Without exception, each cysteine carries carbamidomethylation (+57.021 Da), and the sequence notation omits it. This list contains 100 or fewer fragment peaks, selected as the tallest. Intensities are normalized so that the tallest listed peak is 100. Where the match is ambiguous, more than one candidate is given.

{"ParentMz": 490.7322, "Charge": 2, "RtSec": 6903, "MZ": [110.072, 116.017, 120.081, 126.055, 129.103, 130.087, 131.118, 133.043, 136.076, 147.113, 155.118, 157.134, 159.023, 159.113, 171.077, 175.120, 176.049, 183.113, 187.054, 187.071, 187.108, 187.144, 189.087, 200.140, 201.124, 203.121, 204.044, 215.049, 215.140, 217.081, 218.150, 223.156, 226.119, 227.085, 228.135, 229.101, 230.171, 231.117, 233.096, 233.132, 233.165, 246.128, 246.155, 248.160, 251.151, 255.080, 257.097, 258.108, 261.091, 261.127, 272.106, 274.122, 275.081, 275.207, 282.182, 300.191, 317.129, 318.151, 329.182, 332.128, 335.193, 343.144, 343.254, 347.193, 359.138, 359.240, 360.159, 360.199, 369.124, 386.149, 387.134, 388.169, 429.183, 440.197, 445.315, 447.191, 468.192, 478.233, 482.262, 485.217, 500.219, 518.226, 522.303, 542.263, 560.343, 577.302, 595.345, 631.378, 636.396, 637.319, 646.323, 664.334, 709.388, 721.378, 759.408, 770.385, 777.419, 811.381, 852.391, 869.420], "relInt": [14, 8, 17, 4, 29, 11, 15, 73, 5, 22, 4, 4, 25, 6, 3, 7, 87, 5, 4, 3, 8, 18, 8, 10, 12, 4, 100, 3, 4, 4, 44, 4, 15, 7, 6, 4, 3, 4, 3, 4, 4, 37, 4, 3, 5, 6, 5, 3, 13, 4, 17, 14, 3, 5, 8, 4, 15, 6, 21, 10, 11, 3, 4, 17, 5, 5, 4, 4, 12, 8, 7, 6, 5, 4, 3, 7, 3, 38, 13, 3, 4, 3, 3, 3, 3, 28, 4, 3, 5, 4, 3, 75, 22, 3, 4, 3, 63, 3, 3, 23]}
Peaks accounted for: y1-H2O at 129.103; y1-NH3 at 130.087; immonium C(cam) at 133.043; y1 at 147.113; SV-CO internal at 159.113; a1 at 176.049; SV internal at 187.108; y2-H2O at 200.140; y2-NH3 at 201.124; VM-CO internal at 203.121; b1 at 204.044; y2 at 218.150; VM internal at 231.117; ME-CO internal at 233.096; ME internal at 261.091; LSV-H2O internal at 282.182; LSV internal at 300.191; b2 at 317.129; SVM internal at 318.151; y3-H2O at 329.182; MEA internal at 332.128; y3 at 347.193; VME internal at 360.159; b3-H2O at 386.149; SVME internal at 447.191; y4 at 478.233; b4-H2O at 485.217; y5 at 577.302; y6-H2O at 646.323; y6 at 664.334; y7-H2O at 759.408; y7 at 777.419
Rank 1: (carb)-CLSVMEAK (99%)
Calculated monoisotopic mass: 979.4467 Da
Mass error: +3.2 ppm
Intensity explained: 60%
Bond coverage: 7 of 7
Protein's organism: Homo sapiens
Precursor neutral mass: 979.450 Da
Order not shown by the fragments: none

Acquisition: Sample origin: Homo sapiens. Sample conditions: strain: HEK293T; material: cells; method: Q Exactive, data-dependent MS/MS. Peptides were generated by digestion with trypsin. Fragmentation | HCD.